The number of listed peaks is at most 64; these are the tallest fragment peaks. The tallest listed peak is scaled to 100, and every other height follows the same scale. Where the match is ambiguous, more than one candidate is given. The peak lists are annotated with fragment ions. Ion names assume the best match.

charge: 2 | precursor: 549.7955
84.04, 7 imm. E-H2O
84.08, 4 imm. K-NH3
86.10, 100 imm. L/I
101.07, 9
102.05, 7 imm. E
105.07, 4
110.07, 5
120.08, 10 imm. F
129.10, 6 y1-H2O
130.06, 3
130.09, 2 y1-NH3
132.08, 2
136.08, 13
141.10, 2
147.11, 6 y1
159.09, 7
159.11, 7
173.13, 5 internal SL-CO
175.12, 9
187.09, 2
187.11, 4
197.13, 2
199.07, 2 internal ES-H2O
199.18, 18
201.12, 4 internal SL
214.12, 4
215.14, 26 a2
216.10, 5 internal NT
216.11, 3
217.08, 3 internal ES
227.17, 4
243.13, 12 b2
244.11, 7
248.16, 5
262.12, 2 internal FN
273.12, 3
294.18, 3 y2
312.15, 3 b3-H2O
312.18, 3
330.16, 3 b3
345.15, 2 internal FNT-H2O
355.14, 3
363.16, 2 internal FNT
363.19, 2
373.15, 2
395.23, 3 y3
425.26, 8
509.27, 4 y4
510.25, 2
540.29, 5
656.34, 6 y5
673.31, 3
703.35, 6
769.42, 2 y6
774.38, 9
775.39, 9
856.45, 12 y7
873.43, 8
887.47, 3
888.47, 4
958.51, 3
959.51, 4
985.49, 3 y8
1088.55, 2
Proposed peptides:
#1 LESLFNTFK (confidence 99%)
PTMs: none | Chemical formula: C52H79N11O15 | Monoisotopic mass: 1097.5757 Da | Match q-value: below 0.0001 | From protein: Calpain-2 catalytic subunit (LOC115597147, A0A671YMV5) | Residues: 669-677

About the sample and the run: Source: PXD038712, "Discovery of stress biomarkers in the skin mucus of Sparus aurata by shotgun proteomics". In terms of species, the sample is from Sparus aurata. Sample conditions: material: skin mucus; treatment: hypoxia. Digestion of the proteins employed trypsin. The experiment used Q Exactive as its mass spectrometer.